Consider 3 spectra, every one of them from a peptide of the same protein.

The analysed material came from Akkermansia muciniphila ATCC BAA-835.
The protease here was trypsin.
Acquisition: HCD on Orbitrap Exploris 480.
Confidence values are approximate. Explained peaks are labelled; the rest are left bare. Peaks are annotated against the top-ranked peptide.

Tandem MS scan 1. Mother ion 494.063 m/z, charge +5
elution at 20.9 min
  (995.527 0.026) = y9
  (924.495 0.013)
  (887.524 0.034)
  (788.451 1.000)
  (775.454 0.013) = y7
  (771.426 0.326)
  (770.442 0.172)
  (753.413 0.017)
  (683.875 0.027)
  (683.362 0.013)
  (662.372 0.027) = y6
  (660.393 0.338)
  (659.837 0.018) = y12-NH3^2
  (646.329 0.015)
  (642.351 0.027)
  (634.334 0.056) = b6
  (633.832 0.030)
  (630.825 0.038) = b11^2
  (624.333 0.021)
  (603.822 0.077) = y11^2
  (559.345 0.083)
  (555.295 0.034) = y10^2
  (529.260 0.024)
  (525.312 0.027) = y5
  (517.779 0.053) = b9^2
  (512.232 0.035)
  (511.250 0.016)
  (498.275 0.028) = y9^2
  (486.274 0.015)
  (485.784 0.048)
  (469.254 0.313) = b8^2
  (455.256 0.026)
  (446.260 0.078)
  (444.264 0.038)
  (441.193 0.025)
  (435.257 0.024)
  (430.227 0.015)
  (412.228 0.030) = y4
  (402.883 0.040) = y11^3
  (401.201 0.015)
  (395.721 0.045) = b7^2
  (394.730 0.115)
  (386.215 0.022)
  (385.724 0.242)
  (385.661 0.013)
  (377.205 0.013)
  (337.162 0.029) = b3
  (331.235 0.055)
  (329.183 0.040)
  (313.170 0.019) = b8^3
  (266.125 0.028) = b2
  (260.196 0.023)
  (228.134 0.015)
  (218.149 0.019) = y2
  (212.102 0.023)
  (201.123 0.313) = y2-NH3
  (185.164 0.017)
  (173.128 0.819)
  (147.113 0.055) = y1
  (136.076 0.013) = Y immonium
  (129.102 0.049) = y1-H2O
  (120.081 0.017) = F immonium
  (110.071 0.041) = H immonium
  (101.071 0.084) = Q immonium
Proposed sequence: HQAPVTRFPPEPNGYLHIGHAK (confidence 99%)
Probable second peptide in the scan: TVQTLDALK (2+, m/z 494.79): y2 260.20, b3 329.18, y3 331.24, b4 430.23, y4 446.26, y5 559.35, y6 660.39, y7 788.45

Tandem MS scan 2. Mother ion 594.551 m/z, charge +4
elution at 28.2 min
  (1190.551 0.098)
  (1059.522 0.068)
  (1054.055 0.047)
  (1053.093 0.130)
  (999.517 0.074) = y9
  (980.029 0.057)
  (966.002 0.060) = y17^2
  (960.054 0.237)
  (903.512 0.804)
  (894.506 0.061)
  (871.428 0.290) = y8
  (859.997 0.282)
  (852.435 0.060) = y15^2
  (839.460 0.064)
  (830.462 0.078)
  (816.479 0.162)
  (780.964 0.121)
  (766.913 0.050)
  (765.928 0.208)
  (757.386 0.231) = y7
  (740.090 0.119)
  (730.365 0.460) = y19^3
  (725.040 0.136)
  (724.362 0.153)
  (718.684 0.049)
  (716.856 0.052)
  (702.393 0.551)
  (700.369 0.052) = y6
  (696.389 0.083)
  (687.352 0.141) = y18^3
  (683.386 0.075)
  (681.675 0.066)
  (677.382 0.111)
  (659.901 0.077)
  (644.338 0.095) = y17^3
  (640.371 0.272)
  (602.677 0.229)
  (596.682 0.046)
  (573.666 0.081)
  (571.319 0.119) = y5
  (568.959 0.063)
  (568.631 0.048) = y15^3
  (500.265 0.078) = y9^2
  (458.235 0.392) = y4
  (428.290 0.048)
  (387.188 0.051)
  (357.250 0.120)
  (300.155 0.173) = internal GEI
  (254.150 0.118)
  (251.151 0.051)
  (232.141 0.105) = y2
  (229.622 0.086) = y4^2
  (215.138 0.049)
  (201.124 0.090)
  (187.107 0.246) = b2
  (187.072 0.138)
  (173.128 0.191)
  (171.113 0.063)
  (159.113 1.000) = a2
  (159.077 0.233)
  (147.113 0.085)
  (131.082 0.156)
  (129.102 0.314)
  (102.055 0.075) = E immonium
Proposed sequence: SVEENLARFQAMKNGEIPEGR (confidence 99%)

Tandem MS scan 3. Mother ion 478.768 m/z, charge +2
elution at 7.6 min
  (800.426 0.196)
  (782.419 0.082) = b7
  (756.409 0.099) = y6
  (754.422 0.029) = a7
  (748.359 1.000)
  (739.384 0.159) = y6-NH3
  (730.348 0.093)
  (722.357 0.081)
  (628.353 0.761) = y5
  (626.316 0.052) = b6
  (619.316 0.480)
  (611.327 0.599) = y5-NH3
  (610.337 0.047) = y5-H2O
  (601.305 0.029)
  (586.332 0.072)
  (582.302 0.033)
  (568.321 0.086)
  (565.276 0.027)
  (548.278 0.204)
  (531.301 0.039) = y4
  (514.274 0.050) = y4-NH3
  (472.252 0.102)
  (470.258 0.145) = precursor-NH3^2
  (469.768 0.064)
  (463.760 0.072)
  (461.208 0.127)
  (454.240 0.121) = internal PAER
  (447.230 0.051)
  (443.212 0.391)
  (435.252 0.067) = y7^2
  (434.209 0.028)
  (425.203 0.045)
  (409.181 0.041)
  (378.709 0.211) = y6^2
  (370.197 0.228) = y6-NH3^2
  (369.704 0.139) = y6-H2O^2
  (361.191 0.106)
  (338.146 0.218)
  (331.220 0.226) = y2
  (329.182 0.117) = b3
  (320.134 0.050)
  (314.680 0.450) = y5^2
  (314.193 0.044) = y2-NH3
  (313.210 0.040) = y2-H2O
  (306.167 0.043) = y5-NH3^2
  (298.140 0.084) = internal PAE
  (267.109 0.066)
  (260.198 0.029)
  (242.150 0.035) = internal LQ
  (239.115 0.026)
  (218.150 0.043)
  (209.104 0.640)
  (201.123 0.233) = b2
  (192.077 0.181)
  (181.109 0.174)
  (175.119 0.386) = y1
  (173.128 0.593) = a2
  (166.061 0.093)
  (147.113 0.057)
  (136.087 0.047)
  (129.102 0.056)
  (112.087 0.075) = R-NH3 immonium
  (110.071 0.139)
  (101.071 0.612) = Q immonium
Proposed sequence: SLQPAERR (confidence 99%)

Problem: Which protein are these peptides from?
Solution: Glutamine--tRNA ligase (glnS, B2UNE7).

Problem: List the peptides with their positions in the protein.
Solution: SLQPAERR (2-9), HQAPVTRFPPEPNGYLHIGHAK (25-46), SVEENLARFQAMKNGEIPEGR (151-171).

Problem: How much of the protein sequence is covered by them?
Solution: Coverage by residue: 51 of 559 (9%).